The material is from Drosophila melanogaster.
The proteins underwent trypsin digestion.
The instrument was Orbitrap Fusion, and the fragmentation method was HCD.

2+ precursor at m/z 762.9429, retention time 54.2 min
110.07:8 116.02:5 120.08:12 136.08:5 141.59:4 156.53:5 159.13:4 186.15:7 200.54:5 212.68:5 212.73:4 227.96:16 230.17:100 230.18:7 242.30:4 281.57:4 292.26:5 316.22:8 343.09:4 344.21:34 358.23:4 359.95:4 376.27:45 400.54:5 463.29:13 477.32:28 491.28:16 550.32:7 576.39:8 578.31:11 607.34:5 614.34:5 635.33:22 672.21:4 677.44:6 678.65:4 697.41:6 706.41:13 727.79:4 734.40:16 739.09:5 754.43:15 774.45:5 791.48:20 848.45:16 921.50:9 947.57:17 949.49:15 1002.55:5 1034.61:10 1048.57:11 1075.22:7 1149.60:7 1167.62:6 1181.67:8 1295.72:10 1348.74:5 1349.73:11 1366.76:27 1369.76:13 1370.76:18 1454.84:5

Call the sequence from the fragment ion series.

For the precursor at m/z 762.9429 in charge state 2+, the neutral mass is 1523.871 Da.

The y series goes from the C-terminus, and its starting value is water plus a proton (19.018):
y1 376.27: +357.25 = K(+229.16)
y2 477.32: +101.05 = T
y3 576.39: +99.07 = V
y4 677.44: +101.05 = T
y5 791.48: +114.04 = N
y(n) 947.57: +156.09 = possibly R, or G + V
y(n) 1034.61: +87.04 = S
y(n) 1181.67: +147.06 = F
From the last y ion to the whole peptide (MH+): 343.21 = N with the terminal +229.16

From the N-terminus, the b series, with one proton (1.007) as its origin:
b1 344.21: +343.20 = N with the terminal +229.16
b2 491.28: +147.07 = F
b3 578.31: +87.03 = S
b4 635.33: +57.02 = G
b5 734.40: +99.07 = V
b6 848.45: +114.05 = N
b7 949.49: +101.04 = T
b8 1048.57: +99.08 = V
b9 1149.60: +101.03 = T
Mass difference, last b ion to MH+ minus H2O: 357.27 = K(+229.16)

The peptide assignment is (+229.16)-NFSGVNTVTK(+229.16), for which the calculated mass is 1523.871 Da.

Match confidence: 99%
Interpreted peaks: 376.27 y(1), 477.32 y(2), 576.39 y(3), 677.44 y(4), 791.48 y(5), 947.57 y(7), 1034.61 y(8), 1181.67 y(9), 344.21 b(1), 491.28 b(2), 578.31 b(3), 635.33 b(4), 734.40 b(5), 848.45 b(6), 949.49 b(7), 1048.57 b(8), 1149.60 b(9), 774.45 y(5)-NH3, 316.22 a(1), 463.29 a(2), 550.32 a(3), 607.34 a(4), 706.41 a(5), 921.50 a(7), 754.43 precursor-NH3++, 120.08 imm(F), 230.17 intact tag